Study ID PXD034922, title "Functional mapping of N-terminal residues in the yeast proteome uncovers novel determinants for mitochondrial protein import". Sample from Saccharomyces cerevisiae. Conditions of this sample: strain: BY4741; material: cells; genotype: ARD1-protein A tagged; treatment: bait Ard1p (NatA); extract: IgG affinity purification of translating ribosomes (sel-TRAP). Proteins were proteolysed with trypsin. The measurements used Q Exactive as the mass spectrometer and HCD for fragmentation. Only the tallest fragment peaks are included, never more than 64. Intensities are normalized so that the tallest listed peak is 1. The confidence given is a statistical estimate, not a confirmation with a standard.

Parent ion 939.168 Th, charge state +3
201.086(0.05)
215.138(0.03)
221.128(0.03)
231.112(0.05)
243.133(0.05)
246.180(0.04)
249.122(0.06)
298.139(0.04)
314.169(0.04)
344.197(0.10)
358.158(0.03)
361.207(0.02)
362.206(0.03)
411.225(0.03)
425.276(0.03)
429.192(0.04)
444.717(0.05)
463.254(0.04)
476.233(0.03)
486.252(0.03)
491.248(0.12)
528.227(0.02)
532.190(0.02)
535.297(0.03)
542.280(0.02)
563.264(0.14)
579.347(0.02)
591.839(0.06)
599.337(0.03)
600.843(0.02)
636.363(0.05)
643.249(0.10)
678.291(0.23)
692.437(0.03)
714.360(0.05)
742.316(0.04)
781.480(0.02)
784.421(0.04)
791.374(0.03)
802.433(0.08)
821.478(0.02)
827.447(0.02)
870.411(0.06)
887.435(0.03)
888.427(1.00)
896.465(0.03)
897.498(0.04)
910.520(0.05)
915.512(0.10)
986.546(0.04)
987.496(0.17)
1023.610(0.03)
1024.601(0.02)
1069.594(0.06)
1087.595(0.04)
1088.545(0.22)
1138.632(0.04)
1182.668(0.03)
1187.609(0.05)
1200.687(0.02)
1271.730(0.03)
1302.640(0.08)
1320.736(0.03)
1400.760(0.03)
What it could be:
#1 FTLEPTLIATLAELDVTVPIN(deam)SDDVK, probability 99%
Molecular formula: C127H207N27O44
Calculated monoisotopic mass: 2814.4790 Da
Backbone bonds with an ion: 21 of 25
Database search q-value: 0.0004
Protein match: Nuclear segregation protein BFR1 (BFR1, P38934)
Residues: 378-403
Residues whose order the peaks leave open: F1-T2, P5-L7, V25-K26
Marked peaks: 201.09 = int AE; 215.14 = int TL; 221.13 = a2; 231.11 = b2-H2O; 243.13 = int LE; 246.18 = y2; 249.12 = b2; 314.17 = int LAE; 344.20 = b3-H2O; 358.16 = int ELD; 361.21 = y3; 362.21 = b3; 425.28 = int PTLI; 444.72 = y8^2+; 463.25 = a4; 476.23 = y4; 491.25 = b4; 528.23 = int PIN(deam)SD; 563.26 = y5; 678.29 = y6; 784.42 = b7-H2O; 791.37 = y7; 802.43 = b7; 870.41 = y8-H2O; 888.43 = y8; 897.50 = b8-H2O; 915.51 = b8; 986.55 = b9; 987.50 = y9; 1069.59 = b10-H2O; 1087.60 = b10; 1088.55 = y10; 1182.67 = b11-H2O; 1187.61 = y11; 1200.69 = b11; 1271.73 = b12; 1302.64 = y12; 1400.76 = b13